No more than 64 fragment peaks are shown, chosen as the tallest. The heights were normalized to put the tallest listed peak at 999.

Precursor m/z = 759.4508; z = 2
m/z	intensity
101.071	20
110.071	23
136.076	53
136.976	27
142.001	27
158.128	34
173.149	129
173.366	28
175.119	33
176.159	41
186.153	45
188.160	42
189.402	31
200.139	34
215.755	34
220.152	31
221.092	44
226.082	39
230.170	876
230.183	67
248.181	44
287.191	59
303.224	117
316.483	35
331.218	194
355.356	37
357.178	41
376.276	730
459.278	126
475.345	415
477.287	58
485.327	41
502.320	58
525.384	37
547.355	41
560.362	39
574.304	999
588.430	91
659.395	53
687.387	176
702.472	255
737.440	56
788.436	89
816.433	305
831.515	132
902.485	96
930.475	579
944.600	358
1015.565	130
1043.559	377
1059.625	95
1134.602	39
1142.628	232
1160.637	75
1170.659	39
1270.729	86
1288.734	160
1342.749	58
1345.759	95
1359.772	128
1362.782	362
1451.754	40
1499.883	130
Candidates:
#1 (+229.16)-TQDLENIVK(+229.16): 0.99
PTMs: a TMT 6/10/11-plex tag on the N-terminus and a TMT 6/10/11-plex tag on K9
Chemical formula: C61[13C]8H118N14[15N]2O21
Theoretical neutral mass: 1516.8867 Da
Error: +0.3 ppm
Matched intensity: 73%
Backbone bonds with an ion: 8 of 8
Order not shown by the fragments: none
Fragment assignments:
101.071	20	immonium Q
110.071	23	unknown
136.076	53	unknown
136.976	27	unknown
142.001	27	unknown
158.128	34	unknown
173.149	129	unknown
173.366	28	unknown
175.119	33	unknown
176.159	41	unknown
186.153	45	unknown
188.160	42	unknown
189.402	31	unknown
200.139	34	unknown
215.755	34	unknown
220.152	31	unknown
221.092	44	unknown
226.082	39	unknown
230.170	876	intact tag
230.183	67	unknown
248.181	44	unknown
287.191	59	unknown
303.224	117	a1
316.483	35	unknown
331.218	194	b1
355.356	37	unknown
357.178	41	internal-QDL
376.276	730	y1
459.278	126	b2
475.345	415	y2
477.287	58	unknown
485.327	41	unknown
502.320	58	unknown
525.384	37	unknown
547.355	41	unknown
560.362	39	unknown
574.304	999	b3
588.430	91	y3
659.395	53	a4
687.387	176	b4
702.472	255	y4
737.440	56	unknown
788.436	89	a5
816.433	305	b5
831.515	132	y5
902.485	96	a6
930.475	579	b6
944.600	358	y6
1015.565	130	a7
1043.559	377	b7
1059.625	95	y7
1134.602	39	unknown
1142.628	232	b8
1160.637	75	unknown
1170.659	39	y8-NH3
1270.729	86	unknown
1288.734	160	unknown
1342.749	58	unknown
1345.759	95	unknown
1359.772	128	unknown
1362.782	362	unknown
1451.754	40	unknown
1499.883	130	unknown

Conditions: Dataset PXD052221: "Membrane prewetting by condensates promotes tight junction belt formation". The sample was prepared from Canis lupus familiaris. Protease for the digest: trypsin. Data acquired on Orbitrap Fusion Lumos.